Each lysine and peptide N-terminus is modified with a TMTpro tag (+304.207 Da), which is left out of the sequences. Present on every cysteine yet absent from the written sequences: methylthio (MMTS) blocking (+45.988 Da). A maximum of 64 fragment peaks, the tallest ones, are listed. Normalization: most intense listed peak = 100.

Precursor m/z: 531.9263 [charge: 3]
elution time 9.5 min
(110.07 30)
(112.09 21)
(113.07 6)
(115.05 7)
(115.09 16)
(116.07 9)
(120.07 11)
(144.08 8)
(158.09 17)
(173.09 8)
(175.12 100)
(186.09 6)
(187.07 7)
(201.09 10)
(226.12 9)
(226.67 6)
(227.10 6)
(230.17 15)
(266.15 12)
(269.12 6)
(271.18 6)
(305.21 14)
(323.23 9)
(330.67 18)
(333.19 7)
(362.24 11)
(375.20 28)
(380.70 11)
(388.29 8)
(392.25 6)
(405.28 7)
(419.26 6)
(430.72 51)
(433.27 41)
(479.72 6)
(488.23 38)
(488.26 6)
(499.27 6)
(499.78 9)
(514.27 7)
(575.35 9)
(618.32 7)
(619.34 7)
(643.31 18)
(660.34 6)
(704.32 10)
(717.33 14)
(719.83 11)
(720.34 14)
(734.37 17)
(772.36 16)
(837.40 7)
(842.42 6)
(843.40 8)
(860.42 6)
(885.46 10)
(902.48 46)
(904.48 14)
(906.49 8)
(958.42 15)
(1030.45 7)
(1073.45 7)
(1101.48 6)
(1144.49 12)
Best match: QADDAEERAER, 0.99
Chemical formula: C57[13C]7H105N19[15N]2O26; Share of listed intensity explained: 56%; Cleavages seen: 7 of 10; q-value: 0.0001; Precursor neutral mass: 1592.757 Da; Specificity: one end was not made by the enzyme; Order not shown by the fragments: A2-D3, A5-E6, A9-E10
Annotated peaks:
112.09 R-NH3 immonium
158.09 y1-NH3+
173.09 AE-CO internal
175.12 y1+
187.07 AD internal
201.09 AE internal
266.15 y4++
305.21 intact tag
330.67 y5++
375.20 y3+
405.28 a1+
430.72 y7++
433.27 b1+
479.72 y8-NH3++
488.23 y8++
514.27 y4-NH3+
619.34 b3+
643.31 y5-NH3+
660.34 y5+
734.37 b4+
772.36 y6-NH3+
843.40 y7-NH3+
860.42 y7+
958.42 y8-NH3+
1073.45 y9-NH3+
1144.49 y10-NH3+

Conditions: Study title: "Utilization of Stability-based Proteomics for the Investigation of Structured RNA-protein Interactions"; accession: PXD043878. Biological source: Homo sapiens. Sample conditions: strain: LNCaP; material: nuclear lysate. The sample was digested using trypsin. Instrument: Orbitrap Exploris 480 (fragmentation by HCD).